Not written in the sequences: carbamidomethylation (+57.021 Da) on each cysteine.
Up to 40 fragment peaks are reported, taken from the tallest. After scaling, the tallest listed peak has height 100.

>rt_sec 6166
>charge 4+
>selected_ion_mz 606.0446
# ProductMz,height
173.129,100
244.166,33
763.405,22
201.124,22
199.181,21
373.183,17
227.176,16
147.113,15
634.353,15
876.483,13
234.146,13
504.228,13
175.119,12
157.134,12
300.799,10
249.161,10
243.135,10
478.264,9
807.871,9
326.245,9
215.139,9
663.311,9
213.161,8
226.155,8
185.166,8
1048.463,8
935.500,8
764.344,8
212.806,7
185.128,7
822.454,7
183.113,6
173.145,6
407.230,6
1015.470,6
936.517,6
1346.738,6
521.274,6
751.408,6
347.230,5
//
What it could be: {"RTDMPYHFHCSLLELNYPK": 0.99}
Formula: C109H161N29O30S2 | Calculated mass: 2420.1406 Da | Backbone bonds with an ion: 11 of 18 | Residues the ladder does not order: R1-D3, P5-Y6, H7-F8, H9-L12
Fragment assignments:
147.113,y1 +K
244.166,y2 +P
407.230,y3 +Y
521.274,y4 +N
634.353,y5 +L
763.405,y6 +E
876.483,y7 +L
373.183,b3 +RTD
504.228,b4 +M
764.344,b6 +PY
1048.463,b8 +HF
226.155,y2-H2O

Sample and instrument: The sample comes from Rattus norvegicus. Experimental condition: strain: Sprague-Dawley; material: liver; treatment: none (standard diet alone); dose: 0 mg/kg body weight; medium: standard diet; time: 12 weeks. Proteolysis: trypsin. MS instrument: Q Exactive | fragmentation: HCD.